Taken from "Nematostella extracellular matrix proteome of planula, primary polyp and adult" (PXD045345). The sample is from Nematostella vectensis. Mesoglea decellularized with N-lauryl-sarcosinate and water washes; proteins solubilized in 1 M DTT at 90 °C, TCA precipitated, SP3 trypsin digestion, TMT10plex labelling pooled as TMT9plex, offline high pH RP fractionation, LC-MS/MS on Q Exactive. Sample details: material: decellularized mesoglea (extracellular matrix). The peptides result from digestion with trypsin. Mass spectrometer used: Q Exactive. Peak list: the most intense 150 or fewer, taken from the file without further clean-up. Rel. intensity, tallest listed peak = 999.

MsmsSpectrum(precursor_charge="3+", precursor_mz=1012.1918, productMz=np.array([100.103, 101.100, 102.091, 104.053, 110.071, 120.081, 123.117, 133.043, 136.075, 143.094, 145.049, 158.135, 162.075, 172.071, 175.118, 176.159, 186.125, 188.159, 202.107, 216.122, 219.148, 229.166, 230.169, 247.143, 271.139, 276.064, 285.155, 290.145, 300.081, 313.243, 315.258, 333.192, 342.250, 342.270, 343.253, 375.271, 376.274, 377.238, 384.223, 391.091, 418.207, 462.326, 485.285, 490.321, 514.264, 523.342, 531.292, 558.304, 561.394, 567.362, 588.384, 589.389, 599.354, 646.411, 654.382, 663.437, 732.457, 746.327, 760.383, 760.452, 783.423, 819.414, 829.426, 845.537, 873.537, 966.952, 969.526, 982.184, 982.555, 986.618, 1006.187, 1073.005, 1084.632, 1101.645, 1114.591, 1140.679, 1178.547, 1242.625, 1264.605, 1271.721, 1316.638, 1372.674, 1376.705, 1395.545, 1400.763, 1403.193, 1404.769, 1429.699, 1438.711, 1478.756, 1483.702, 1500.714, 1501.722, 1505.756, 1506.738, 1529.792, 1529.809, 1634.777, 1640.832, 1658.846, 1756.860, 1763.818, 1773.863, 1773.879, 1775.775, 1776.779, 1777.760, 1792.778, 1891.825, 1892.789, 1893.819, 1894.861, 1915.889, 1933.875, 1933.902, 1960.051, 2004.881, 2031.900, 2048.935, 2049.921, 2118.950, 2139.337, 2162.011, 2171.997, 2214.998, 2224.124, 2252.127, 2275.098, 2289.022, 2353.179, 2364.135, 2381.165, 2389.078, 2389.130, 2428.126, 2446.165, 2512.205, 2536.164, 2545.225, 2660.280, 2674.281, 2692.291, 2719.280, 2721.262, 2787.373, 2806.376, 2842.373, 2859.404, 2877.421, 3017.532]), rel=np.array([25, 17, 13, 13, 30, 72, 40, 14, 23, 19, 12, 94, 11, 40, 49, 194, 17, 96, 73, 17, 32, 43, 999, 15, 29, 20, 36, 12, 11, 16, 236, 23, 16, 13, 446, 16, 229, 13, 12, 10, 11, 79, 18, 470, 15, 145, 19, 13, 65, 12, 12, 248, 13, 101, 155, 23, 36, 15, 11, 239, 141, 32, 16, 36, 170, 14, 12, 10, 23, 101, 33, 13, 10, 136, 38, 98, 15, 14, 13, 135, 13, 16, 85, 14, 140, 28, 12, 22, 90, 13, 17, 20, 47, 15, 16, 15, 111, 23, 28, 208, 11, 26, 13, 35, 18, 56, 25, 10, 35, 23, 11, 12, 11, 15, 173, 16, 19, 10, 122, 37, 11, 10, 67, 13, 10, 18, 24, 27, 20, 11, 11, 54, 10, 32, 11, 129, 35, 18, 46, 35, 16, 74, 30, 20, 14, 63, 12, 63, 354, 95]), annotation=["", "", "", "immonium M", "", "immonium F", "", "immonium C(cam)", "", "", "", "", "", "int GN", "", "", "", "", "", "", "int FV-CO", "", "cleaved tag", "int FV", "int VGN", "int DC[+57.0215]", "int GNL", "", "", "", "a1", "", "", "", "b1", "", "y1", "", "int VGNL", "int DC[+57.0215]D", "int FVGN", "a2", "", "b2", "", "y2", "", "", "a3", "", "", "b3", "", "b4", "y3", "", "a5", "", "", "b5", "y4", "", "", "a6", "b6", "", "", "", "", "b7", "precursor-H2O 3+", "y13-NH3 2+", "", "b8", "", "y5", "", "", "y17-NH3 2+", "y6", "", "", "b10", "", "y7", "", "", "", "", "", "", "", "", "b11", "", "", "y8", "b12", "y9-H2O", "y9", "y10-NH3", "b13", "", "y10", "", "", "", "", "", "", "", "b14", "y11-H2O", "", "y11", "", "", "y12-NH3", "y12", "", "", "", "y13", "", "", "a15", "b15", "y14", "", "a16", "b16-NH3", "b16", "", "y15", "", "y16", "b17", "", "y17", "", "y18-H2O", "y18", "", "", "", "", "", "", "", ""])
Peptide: [+229.1629]-LFVGNLIDC[+57.0215]DEEEMK[+229.1629]EMFK[+229.1629] - 99%
Mods: a TMT 6/10/11-plex tag on the N-terminus, carbamidomethylation on C9, a TMT 6/10/11-plex tag on K15 and a TMT 6/10/11-plex tag on K19
Precursor error: +2.2 ppm
Share of listed intensity explained: 70%
Protein match: RRM domain-containing protein (NEMVEDRAFT_v1g112507, A7SBS2)
Location: 12-30
Protein's organism: Nematostella vectensis
Precursor neutral mass: 3033.554 Da
Residues the ladder does not order: none